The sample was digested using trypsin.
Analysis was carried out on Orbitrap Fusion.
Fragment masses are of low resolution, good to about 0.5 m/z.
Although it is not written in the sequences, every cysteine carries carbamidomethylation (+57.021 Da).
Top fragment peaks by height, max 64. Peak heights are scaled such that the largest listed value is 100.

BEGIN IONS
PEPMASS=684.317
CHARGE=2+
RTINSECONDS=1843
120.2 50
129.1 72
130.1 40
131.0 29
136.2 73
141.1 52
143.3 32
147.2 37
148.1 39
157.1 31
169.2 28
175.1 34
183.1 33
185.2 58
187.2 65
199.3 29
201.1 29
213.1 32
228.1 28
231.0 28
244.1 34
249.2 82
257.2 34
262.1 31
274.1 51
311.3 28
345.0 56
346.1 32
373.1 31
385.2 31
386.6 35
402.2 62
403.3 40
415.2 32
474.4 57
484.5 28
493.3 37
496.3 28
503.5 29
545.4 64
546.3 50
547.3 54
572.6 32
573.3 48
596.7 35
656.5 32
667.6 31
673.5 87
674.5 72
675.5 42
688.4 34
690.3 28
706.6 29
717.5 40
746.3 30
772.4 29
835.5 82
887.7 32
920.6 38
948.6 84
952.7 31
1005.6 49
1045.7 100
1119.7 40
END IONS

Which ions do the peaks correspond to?
120.2 [immonium F]; 148.1 [y1]; 169.2 [b2-NH3]; 249.2 [y2]; 503.5 [b9 2+]; 573.3 [b5]; 688.4 [b6]; 835.5 [b7]; 948.6 [b8]; 1005.6 [b9]; 1119.7 [b10]

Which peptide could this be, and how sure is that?
KGCNLDFIGNTE
Certainty: 0.99

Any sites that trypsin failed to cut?
Cleavage was missed after K1, for a total of 1.